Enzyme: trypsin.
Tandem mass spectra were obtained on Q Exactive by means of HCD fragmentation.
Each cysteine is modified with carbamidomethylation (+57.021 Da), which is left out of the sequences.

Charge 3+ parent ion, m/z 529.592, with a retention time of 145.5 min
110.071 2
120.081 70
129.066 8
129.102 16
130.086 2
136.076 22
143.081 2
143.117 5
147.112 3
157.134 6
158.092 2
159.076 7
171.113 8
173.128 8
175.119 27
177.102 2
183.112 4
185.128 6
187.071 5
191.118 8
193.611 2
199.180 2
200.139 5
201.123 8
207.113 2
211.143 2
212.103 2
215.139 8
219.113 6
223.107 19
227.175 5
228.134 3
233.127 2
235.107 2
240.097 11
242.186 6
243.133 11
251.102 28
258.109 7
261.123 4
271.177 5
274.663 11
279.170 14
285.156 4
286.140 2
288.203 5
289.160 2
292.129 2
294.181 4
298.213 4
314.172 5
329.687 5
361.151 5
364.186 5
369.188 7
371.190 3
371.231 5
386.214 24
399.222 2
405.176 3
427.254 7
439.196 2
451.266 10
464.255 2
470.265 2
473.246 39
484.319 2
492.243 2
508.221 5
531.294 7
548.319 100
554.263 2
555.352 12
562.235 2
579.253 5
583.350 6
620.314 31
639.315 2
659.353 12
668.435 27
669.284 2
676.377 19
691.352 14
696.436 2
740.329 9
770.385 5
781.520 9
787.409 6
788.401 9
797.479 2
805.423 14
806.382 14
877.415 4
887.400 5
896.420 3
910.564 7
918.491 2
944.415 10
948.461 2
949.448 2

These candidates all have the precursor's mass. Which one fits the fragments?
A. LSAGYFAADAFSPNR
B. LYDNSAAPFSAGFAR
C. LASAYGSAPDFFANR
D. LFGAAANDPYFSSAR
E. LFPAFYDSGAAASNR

Candidate A: LSAGYFAADAFSPNR. Tally of matched b and y ions: 14 for A, 1 for B, 3 for C, 2 for D and 2 for E.

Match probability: 0.99
Fragment ions: 175.12 is y1; 289.16 is y2; 386.21 is y3; 193.61 is y3^2+; 473.25 is y4; 620.31 is y5; 691.35 is y6; 806.38 is y7; 877.42 is y8; 948.46 is y9; 201.12 is b2; 492.24 is b5; 639.32 is b6; 896.42 is b9; 158.09 is y1-NH3; 369.19 is y3-NH3; 183.11 is b2-H2O; 949.45 is b10-H2O; 173.13 is a2; 258.11 is int. AAD; 292.13 is int. AGY; 405.18 is int. FAAD; 439.20 is int. AGYF; 120.08 is imm(F); 136.08 is imm(Y)